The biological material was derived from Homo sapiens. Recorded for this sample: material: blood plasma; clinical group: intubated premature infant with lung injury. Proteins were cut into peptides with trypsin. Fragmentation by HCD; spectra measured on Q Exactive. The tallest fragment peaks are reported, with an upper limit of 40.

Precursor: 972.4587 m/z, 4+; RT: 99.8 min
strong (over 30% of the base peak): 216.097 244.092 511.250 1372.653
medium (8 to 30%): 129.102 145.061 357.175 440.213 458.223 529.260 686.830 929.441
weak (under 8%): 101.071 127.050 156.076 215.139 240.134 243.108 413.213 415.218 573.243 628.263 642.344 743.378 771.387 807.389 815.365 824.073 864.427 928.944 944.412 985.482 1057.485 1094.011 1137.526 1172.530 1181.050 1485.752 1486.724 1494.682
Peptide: (cam)-DALTAIEKPTGDEQSSGC(cam)LENQLPAFLEELC(cam)HEK - medium, 75%
Explained peaks: 413.213 (y3), 573.243 (y4), 815.365 (y6), 944.412 (y7), 1372.653 (y11), 686.830 (y11(2+)), 743.378 (y12(2+)), 864.427 (y14(2+)), 928.944 (y15(2+)), 985.482 (y16(2+)), 1094.011 (y18(2+)), 1181.050 (y20(2+)), 929.441 (y33(4+)), 244.092 (b2), 357.175 (b3), 458.223 (b4), 529.260 (b5), 642.344 (b6), 771.387 (b7), 807.389 (b15(2+)), 129.102 (y1-18), 1172.530 (y20-17(2+)), 440.213 (b4-18), 511.250 (b5-18), 145.061 (a1), 216.097 (a2), 215.139 (internal LT), 243.108 (internal NQ), 415.218 (internal TAIE), 101.071 (Q immonium)